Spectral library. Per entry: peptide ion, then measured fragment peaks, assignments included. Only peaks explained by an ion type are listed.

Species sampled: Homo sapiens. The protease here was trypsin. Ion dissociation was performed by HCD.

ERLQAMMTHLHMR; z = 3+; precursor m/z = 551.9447
961.463 = 36% [b(8)], 943.451 = 27% [b(8)-H2O], 933.466 = 15% [a(8)],
925.453 = 15% [y(7)], 860.412 = 23% [b(7)], 832.421 = 16% [a(7)],
794.411 = 32% [y(6)], 729.374 = 49% [b(6)], 701.381 = 13% [a(6)],
693.364 = 52% [y(5)], 676.339 = 4% [y(5)-NH3], 598.333 = 42% [b(5)],
570.338 = 17% [a(5)], 556.305 = 100% [y(4)], 539.276 = 5% [y(4)-NH3],
527.295 = 12% [b(4)], 443.220 = 85% [y(3)], 426.195 = 11% [y(3)-NH3],
397.712 = 5% [y(6)²⁺], 382.194 = 5% [internal-LHM], 306.161 = 23% [y(2)],
289.134 = 5% [y(2)-NH3], 286.151 = 5% [b(2)], 269.106 = 5% [internal-HM],
251.151 = 20% [internal-HL], 239.115 = 7% [internal-TH], 223.156 = 9% [internal-HL-CO],
211.120 = 5% [internal-TH-CO], 175.120 = 37% [y(1)], 158.093 = 4% [y(1)-NH3],
110.072 = 69% [imm. H]
Posterior probability: 99%

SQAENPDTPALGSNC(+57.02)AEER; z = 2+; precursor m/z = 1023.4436
1630.728 = 12% [y(15)], 1516.666 = 67% [y(14)], 1499.644 = 4% [y(14)-NH3],
1419.597 = 6% [y(13)], 1304.591 = 24% [y(12)], 1203.539 = 100% [y(11)],
1106.481 = 9% [y(10)], 1035.437 = 16% [y(9)], 1014.929 = 7% [prec-NH3²⁺],
994.399 = 3% [b(10)-NH3], 922.364 = 44% [y(8)], 865.341 = 9% [y(7)],
843.340 = 16% [b(8)], 826.322 = 10% [b(8)-NH3], 778.300 = 10% [y(6)],
758.825 = 12% [y(14)²⁺], 602.271 = 7% [y(11)²⁺], 530.219 = 23% [b(5)],
513.192 = 12% [b(5)-NH3], 433.201 = 7% [y(3)], 428.175 = 7% [internal-NPDT],
416.174 = 20% [b(4)], 329.142 = 3% [internal-QAE], 315.129 = 23% [internal-AEN],
314.134 = 10% [internal-PDT], 304.160 = 10% [y(2)], 287.134 = 30% [b(3)],
216.097 = 39% [b(2)], 201.085 = 3% [internal-AE], 175.118 = 13% [y(1)]
Posterior probability: 99%

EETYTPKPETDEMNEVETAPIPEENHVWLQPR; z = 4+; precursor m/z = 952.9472
1614.844 = 8% [y(13)], 1551.648 = 6% [b(13)], 1404.705 = 45% [y(11)],
1008.029 = 13% [y(17)²⁺], 958.489 = 25% [y(16)²⁺], 949.483 = 8% [y(16)-H2O²⁺],
935.518 = 8% [y(7)], 897.875 = 17% [b(15)²⁺], 894.468 = 18% [y(15)²⁺ iso1],
893.970 = 15% [y(15)²⁺], 888.862 = 8% [b(15)-H2O²⁺], 843.943 = 22% [y(14)²⁺ iso1],
843.445 = 18% [y(14)²⁺], 807.924 = 61% [y(13)²⁺], 759.401 = 6% [y(12)²⁺],
706.312 = 6% [internal-PEENHV], 702.855 = 100% [y(11)²⁺], 699.396 = 25% [y(5)],
694.340 = 8% [y(11)-NH3²⁺], 624.253 = 9% [b(5)], 606.243 = 13% [b(5)-H2O],
513.310 = 7% [y(4)], 400.231 = 7% [y(3)], 360.141 = 7% [b(3)],
356.145 = 7% [internal-PEE], 342.129 = 8% [b(3)-H2O], 272.172 = 15% [y(2)],
259.092 = 8% [b(2)], 244.092 = 17% [internal-NE], 227.103 = 9% [internal-PE],
226.154 = 10% [internal-PK], 226.083 = 6% [internal-NE-H2O], 211.144 = 7% [internal-PI],
183.149 = 15% [internal-PI-CO], 136.076 = 11% [imm. Y]
Posterior probability: 99%

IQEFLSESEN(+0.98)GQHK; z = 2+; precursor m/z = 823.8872
1405.617 = 63% [y(12)], 1276.584 = 19% [y(11)], 1129.513 = 45% [y(10)],
1016.422 = 88% [y(9)], 800.351 = 44% [y(7)], 584.277 = 47% [y(5)],
518.264 = 24% [b(4)], 490.264 = 14% [a(4)], 469.252 = 27% [y(4)],
371.192 = 66% [b(3)], 284.173 = 12% [y(2)], 258.107 = 13% [internal-QE],
242.150 = 100% [b(2)], 225.123 = 11% [b(2)-NH3], 201.123 = 22% [internal-LS],
183.113 = 11% [internal-LS-H2O], 130.087 = 9% [y(1)-NH3], 129.103 = 12% [y(1)-H2O],
120.081 = 9% [imm. F]
Posterior probability: 98%

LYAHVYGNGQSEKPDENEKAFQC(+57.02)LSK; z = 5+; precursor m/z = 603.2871
981.513 = 11% [y(8)], 955.451 = 18% [y(16)²⁺], 853.421 = 48% [y(7)],
847.410 = 13% [y(14)²⁺], 843.396 = 25% [y(22)³⁺], 810.371 = 35% [y(21)³⁺],
783.367 = 75% [y(13)²⁺], 782.384 = 29% [y(6)], 756.349 = 31% [y(20)³⁺ iso1],
756.014 = 19% [y(20)³⁺], 725.837 = 74% [y(12)-H2O²⁺], 699.326 = 20% [y(18)³⁺ iso1],
698.993 = 11% [y(18)³⁺], 677.324 = 12% [y(11)²⁺], 637.301 = 21% [y(16)³⁺],
635.307 = 9% [y(5)], 584.322 = 15% [b(5)], 507.261 = 12% [y(4)],
491.266 = 10% [y(8)²⁺], 485.249 = 18% [b(4)], 471.232 = 19% [internal-YAHV],
372.166 = 40% [internal-YAH], 308.170 = 19% [internal-AHV], 277.154 = 10% [b(2)],
249.159 = 59% [a(2)], 237.134 = 11% [internal-HV], 234.144 = 21% [y(2)],
209.103 = 44% [internal-AH], 181.107 = 11% [internal-AH-CO], 147.113 = 11% [y(1)],
136.075 = 100% [imm. Y], 130.086 = 9% [y(1)-NH3], 129.102 = 94% [y(1)-H2O],
120.081 = 13% [imm. F], 110.071 = 36% [imm. H]
Posterior probability: 99%